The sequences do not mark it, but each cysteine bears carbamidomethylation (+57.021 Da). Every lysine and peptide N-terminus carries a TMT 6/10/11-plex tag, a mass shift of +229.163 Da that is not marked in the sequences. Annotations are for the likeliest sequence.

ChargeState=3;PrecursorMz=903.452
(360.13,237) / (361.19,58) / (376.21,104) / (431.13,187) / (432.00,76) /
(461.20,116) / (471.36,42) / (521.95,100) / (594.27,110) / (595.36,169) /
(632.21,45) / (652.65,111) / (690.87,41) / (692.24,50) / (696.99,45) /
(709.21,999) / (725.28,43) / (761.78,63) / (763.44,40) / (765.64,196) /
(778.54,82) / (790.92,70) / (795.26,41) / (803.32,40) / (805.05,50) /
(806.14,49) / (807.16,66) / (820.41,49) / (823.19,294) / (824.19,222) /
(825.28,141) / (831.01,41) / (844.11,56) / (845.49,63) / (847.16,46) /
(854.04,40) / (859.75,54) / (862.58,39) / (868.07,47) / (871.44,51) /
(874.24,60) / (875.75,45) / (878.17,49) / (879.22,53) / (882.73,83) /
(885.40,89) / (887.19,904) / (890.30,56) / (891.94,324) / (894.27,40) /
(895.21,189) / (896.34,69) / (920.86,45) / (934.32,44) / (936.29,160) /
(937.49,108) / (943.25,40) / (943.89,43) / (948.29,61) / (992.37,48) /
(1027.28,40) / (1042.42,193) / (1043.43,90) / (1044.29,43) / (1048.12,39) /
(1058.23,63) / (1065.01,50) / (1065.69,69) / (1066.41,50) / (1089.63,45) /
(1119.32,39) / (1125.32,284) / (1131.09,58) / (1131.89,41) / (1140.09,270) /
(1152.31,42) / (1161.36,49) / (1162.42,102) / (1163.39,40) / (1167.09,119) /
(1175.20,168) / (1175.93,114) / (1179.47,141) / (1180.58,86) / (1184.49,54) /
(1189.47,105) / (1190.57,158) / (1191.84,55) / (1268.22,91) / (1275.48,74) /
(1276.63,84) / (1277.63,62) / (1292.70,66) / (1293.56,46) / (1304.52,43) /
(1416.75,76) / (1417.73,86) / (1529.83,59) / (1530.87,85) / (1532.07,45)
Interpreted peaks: 709.21 y6 | 887.19 b13++ | 823.19 y7 | 360.13 y3 | 765.64 b11++ | 1042.42 b7 | 895.21 b6 | 431.13 y4 | 595.36 b8++ | 1175.20 b18++ | 936.29 y8 | 1179.47 y10 | 594.27 y5 | 1189.47 b8 | 1162.42 y10-NH3 | 1043.43 b7 isotope | 1180.58 y10 isotope | 432.00 y4 isotope | 1416.75 b10 | 896.34 b6 isotope | 1529.83 b11 | 361.19 y3 isotope | 692.24 y6-NH3 | 992.37 y17++ | 725.28 b4 | 1163.39 y10-NH3 isotope
Top candidate: FTSCVAFFNILNELNDYAGQR (very high)
Mods: only the fixed ones; Formula: C119[13C]4H183N30[15N]O36S; Monoisotopic mass: 2707.3267 Da; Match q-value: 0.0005; Source protein: Formin-binding protein 1-like (FNBP1L, Q5T0N5); Measured neutral mass: 2707.334 Da

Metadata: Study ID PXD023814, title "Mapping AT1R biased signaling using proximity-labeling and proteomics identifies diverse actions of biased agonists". The sample was prepared from Homo sapiens. Recorded for this sample: material: cells (streptavidin-enriched proximity-labeled proteins); genotype: doxycycline-inducible AT1R-APEX overexpression; extract: biotin-streptavidin enrichment; method: TMT multiplexed labeling, Orbitrap. The digesting enzyme was trypsin. The data were collected using CID fragmentation. Low-resolution MS/MS; allow 0.5 m/z on fragment masses.